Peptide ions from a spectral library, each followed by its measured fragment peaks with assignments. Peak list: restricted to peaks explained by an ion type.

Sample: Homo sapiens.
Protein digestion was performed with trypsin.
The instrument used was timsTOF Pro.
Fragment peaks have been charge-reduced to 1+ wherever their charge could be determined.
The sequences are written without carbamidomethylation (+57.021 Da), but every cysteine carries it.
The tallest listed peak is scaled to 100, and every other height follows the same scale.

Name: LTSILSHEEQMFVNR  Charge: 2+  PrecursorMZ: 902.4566
284.1630 3 = b3-H2O+
289.1579 1 = y2+
302.1679 3 = b3+
338.1805 1 = LSH internal
387.2599 5 = a4+
397.2489 5 = b4-H2O+
415.2509 4 = b4+
518.2720 2 = y4-NH3+
535.2979 1 = y4+
569.7918 1 = b10++
666.3453 2 = y5+
686.8096 1 = y11-NH3++
751.8806 5 = y12++
752.4312 2 = b7+
845.9210 3 = y14++
923.4431 6 = y7+
1052.4932 4 = y8+
1189.5438 7 = y9+
1269.5951 3 = b11+
1276.5707 9 = y10+
1389.6670 12 = y11+
1589.7794 11 = y13+
1803.9103 100 = precursor+
Match probability: 99%